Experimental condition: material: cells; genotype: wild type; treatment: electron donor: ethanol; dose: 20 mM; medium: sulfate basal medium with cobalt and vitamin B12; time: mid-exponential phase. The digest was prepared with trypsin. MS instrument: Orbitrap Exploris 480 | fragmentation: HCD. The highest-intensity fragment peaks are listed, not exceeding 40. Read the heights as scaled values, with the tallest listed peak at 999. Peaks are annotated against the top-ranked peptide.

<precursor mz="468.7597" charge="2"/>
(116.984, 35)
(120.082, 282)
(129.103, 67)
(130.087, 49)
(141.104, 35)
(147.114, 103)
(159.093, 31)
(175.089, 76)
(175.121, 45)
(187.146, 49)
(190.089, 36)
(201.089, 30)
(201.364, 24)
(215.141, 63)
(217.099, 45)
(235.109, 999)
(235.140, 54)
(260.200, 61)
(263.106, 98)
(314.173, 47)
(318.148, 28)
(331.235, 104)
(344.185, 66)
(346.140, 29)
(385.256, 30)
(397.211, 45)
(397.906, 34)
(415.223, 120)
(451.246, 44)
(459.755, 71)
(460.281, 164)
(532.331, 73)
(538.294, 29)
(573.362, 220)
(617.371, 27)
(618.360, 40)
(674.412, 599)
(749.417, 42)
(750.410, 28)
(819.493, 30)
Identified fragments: 120.082 immonium F, 129.103 y1-H2O+, 130.087 y1-NH3+, 147.114 y1+, 187.146 TL-CO internal, 201.089 EA internal, 215.141 TL internal, 235.109 a2+, 260.200 y2+, 263.106 b2+, 314.173 LEA internal, 331.235 y3+, 344.185 TLE internal, 346.140 b3-H2O+, 415.223 TLEA internal, 459.755 precursor-H2O++, 460.281 y4+, 573.362 y5+, 674.412 y6+
Interpretation: DFTLEALK - secure
Molecular formula: C43H69N9O14
Calculated mass: 935.4964 Da
Error: +9.0 ppm
Protein: Molybdopterin molybdenumtransferase (C3Y92_15510, A0A4P6HT03)
Position in protein: 264-271
Observed mass: 935.505 Da
Order not shown by the fragments: D1-F2